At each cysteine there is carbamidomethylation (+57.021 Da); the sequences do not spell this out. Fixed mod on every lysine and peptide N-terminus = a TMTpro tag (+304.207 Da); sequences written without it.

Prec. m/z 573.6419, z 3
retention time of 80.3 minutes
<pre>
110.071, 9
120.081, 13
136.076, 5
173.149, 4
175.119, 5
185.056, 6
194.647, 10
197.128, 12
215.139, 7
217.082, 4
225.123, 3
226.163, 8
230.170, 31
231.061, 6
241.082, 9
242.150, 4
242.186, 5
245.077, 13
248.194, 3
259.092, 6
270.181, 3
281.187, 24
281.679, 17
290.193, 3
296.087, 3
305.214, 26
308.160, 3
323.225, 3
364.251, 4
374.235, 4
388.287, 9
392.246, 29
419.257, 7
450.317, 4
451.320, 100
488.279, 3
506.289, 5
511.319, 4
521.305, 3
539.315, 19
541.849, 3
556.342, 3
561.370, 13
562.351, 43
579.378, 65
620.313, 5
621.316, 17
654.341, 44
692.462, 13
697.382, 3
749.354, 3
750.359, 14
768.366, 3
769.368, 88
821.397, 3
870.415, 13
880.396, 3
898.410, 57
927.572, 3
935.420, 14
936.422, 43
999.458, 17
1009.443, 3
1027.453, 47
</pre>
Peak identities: 451.320 is y1; 226.163 is y1(2+); 579.378 is y2; 290.193 is y2(2+); 692.462 is y3; 392.246 is b1; 539.315 is b2; 654.341 is b3; 769.368 is b4; 898.410 is b5; 1027.453 is b6; 561.370 is y2-H2O; 562.351 is y2-NH3; 281.679 is y2-NH3(2+); 521.305 is b2-H2O; 880.396 is b5-H2O; 1009.443 is b6-H2O; 364.251 is a1; 511.319 is a2; 870.415 is a5; 999.458 is a6; 217.082 is int. DE-CO; 231.061 is int. DD; 241.082 is int. EE-H2O; 242.150 is int. IQ; 245.077 is int. DE; 259.092 is int. EE; 120.081 is F immonium; 305.214 is intact tag
Hits:
- SFDDEEIQK	near certain, 99%
Elemental formula: C63[13C]14H121N13[15N]4O26
Mass error: +1.1 ppm
Matched intensity: 71%
Source protein: A-kinase anchor protein 8 (AKAP8, O43823)
Protein positions: 399-407
Protein's organism: Homo sapiens
Precursor neutral mass: 1717.904 Da

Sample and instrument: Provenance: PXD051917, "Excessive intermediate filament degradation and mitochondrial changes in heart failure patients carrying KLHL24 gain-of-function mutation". This one is from Homo sapiens. Digestion: trypsin. Setup: Orbitrap Exploris 480, HCD.